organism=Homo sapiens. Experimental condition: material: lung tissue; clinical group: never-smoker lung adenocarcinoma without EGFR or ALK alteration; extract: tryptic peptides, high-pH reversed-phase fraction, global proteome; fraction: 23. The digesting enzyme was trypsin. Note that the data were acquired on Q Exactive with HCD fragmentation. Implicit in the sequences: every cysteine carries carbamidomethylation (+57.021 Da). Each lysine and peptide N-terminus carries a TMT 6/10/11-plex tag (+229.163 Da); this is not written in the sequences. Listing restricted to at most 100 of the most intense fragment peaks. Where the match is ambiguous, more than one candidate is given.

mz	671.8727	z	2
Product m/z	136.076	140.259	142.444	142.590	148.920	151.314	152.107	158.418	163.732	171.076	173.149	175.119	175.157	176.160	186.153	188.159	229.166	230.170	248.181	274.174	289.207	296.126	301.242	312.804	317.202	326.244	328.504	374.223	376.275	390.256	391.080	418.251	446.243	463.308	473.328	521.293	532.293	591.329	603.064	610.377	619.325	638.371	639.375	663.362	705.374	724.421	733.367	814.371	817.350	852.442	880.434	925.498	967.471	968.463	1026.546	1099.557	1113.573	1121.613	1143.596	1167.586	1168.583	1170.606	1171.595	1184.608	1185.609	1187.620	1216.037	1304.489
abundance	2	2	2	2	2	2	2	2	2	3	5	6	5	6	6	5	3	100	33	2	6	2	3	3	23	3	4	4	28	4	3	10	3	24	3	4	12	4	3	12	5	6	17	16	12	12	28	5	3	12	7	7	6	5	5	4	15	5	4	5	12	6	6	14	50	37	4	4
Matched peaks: 230.170: intact tag, 289.207: a1, 317.202: b1, 376.275: y1, 390.256: a2, 418.251: b2, 463.308: y2, 532.293: b3, 591.329: a4, 610.377: y3, 619.325: b4, 663.362: prec-NH3++, 705.374: a5, 724.421: y4, 733.367: b5, 852.442: a6, 880.434: b6, 925.498: y6, 967.471: b7, 1026.546: y7
Possible sequences:
#1 STNSNFSK (confidence 99%)
Mods: only the fixed ones; Calculated monoisotopic mass: 1341.7294 Da; Explained intensity: 50%; Cleavages seen: 7 of 7; Protein: Chromodomain Y-like protein (CDYL, Q9Y232)